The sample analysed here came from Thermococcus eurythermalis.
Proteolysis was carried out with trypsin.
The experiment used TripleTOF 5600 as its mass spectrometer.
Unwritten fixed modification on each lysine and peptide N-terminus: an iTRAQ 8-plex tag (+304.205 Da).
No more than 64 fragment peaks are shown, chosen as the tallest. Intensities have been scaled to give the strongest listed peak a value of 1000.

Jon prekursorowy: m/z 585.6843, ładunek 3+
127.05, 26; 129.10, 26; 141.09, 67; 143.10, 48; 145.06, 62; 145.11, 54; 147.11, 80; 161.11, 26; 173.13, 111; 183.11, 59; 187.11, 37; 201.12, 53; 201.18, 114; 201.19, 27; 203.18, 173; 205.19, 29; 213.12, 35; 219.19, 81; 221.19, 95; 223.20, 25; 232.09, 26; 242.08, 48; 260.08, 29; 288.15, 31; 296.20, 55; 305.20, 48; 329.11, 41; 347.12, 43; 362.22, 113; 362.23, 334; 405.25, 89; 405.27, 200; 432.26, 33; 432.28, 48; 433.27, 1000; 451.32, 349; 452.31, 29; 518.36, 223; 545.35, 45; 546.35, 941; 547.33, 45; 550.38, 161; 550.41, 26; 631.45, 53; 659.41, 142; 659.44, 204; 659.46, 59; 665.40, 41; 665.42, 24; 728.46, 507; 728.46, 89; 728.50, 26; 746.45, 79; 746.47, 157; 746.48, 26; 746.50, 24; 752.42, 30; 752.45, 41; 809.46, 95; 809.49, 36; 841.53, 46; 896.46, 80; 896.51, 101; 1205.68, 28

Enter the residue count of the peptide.
Number of residues: 12.

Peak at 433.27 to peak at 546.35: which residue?
Peak-to-peak difference 113.08; matches leucine or isoleucine (L/I), residue mass 113.08.

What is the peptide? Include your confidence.
GALISISGSDVK
Posterior probability: 99%

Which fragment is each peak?
m/z 451.32: y1
m/z 550.38: y2
m/z 665.42: y3
m/z 752.45: y4
m/z 809.46: y5
m/z 405.25: y5 2+
m/z 896.51: y6
m/z 362.23: b1
m/z 433.27: b2
m/z 546.35: b3
m/z 659.44: b4
m/z 746.47: b5
m/z 1205.68: b10
m/z 728.46: b5-H2O
m/z 841.53: b6-H2O
m/z 405.27: a2
m/z 518.36: a3
m/z 631.45: a4
m/z 127.05: SG-H2O internal
m/z 145.06: SG internal
m/z 173.13: IS-CO internal
m/z 183.11: IS-H2O internal
m/z 201.12: IS internal
m/z 232.09: SGS internal
m/z 242.08: GSD-H2O internal
m/z 260.08: GSD internal
m/z 288.15: SIS internal
m/z 347.12: SGSD internal

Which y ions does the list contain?
y1, y2, y3, y4, y5 and y6.

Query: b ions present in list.
b1, b2, b3, b4, b5 and b10.

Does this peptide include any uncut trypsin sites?
No missed sites.